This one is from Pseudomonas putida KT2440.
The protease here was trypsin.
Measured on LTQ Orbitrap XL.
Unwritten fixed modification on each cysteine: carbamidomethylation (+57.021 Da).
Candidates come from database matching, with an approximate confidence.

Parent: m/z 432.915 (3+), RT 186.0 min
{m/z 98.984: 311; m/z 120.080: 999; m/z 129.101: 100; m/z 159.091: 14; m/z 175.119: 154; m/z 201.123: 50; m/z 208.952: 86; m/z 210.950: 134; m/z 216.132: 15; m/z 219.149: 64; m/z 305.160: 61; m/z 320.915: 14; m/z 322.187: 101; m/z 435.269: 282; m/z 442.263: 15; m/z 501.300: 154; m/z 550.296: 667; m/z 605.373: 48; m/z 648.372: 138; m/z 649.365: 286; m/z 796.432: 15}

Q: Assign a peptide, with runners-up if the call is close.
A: SKVSVFVDLFR
Confidence: secure

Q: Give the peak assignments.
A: Imm-F (120.080), y4 (550.296), y5 (649.365), y3 (435.269), b5 (501.300), y1 (175.119), b6 (648.372), y2 (322.187), y2-NH3 (305.160), b2 (216.132), y6 (796.432)

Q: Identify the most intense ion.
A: m/z 120.080 is labelled Imm-F, which refers to the immonium ion of phenylalanine.

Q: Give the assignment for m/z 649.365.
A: What appears at m/z 649.365 is y5, namely the last 5 residues (VDLFR), charge 1+.